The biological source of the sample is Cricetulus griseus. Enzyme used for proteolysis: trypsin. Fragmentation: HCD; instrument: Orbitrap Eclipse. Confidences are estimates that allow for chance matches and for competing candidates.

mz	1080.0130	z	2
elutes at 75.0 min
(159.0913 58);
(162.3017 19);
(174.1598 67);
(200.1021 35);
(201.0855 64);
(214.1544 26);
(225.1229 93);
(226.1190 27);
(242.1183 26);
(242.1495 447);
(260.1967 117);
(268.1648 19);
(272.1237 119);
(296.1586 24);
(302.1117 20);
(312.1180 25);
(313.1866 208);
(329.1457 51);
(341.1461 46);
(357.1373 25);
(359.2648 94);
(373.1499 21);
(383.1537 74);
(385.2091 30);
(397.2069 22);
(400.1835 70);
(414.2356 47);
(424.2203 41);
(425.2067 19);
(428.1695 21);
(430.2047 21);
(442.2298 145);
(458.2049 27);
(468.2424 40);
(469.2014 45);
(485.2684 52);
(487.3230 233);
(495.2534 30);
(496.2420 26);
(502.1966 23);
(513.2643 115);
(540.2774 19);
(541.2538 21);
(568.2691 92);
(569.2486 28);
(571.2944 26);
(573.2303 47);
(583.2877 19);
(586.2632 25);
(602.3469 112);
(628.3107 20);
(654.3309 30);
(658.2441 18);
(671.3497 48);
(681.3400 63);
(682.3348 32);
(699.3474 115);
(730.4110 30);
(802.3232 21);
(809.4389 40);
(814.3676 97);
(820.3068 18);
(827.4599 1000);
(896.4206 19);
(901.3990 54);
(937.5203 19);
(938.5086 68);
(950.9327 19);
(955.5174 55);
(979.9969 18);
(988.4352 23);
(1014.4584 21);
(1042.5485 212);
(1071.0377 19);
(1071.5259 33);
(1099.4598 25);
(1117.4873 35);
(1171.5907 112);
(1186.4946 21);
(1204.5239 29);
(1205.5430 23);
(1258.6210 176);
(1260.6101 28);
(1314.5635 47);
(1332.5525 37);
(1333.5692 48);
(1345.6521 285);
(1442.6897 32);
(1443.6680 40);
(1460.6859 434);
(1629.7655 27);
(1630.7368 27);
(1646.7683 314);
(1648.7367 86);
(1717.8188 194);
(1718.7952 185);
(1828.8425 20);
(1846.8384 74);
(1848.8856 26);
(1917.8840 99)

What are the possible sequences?
1. LQAEAWDSSESQPQDGAVLK 99%

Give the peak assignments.
mz,ion
827.46,y8
242.15,b2
1460.69,y14
1646.77,y15
1345.65,y13
487.32,y5
1042.55,y10
313.19,b3
1717.82,y16
1258.62,y12
442.23,b4
272.12,internal AEA
260.20,y2
513.26,b5
699.35,b6
602.35,y6
1171.59,y11
1917.88,y18
814.37,b7
359.26,y3
225.12,b2-17
568.27,internal PQDGAV
1846.84,y17
400.18,internal QAEA
201.09,internal AE
681.34,b6-18
159.09,immonium W
955.52,y9
901.40,b8
485.27,a5
329.15,internal QAE
671.35,a6
1314.56,b12-18
414.24,a4
341.15,internal PQD
469.20,internal QPQD
424.22,b4-18
1443.67,y14-17
809.44,y8-18
1332.55,b12
200.10,internal QA
1117.49,b10
1442.69,y14-18
730.41,y7
495.25,b5-18
1204.52,b11
458.20,internal AEAW
226.12,internal QP
496.24,b5-17
214.15,a2
1099.46,b10-18
296.16,b3-17
988.44,b9
373.15,internal AWD
1186.49,b11-18
1014.46,y19-18(2+)
302.11,internal WD
1828.84,y17-18
425.21,b4-17
950.93,y18-17(2+)
937.52,y9-18

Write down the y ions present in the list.
y2, y3, y5, y6, y7, y8, y9, y10, y11, y12, y13, y14, y15, y16, y17 and y18.

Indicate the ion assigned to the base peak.
m/z 827.4599 is identified as y8, representing the last 8 residues (PQDGAVLK), charge 1+.